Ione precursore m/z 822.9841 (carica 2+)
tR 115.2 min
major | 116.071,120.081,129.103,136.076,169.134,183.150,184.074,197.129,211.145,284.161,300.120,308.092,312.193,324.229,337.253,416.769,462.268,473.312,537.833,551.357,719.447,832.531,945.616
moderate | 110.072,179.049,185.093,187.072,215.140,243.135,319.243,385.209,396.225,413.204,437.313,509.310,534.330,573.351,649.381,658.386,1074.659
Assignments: 116.071 = y(1), 183.150 = a(2), 197.129 = y(2)-H2O, 211.145 = b(2), 215.140 = y(2), 284.161 = SPV internal, 312.193 = y(3), 324.229 = b(3), 385.209 = TSPV internal, 396.225 = LNPA internal, 437.313 = b(4), 534.330 = b(5)-NH3, 551.357 = b(5), 719.447 = b(7), 832.531 = b(8), 945.616 = b(9), 1074.659 = b(10)
Proposed sequence: PIILNPALIEATSPVP
Match probability: 0.99
PTMs: none; Molecular formula: C77H129N17O22; Precursor error: +2.3 ppm; Organism: Mus musculus

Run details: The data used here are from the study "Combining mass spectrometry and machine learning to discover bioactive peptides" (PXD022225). The sample is from Mus musculus. Note that the peptides were measured with no protease digestion. Fragmented by HCD.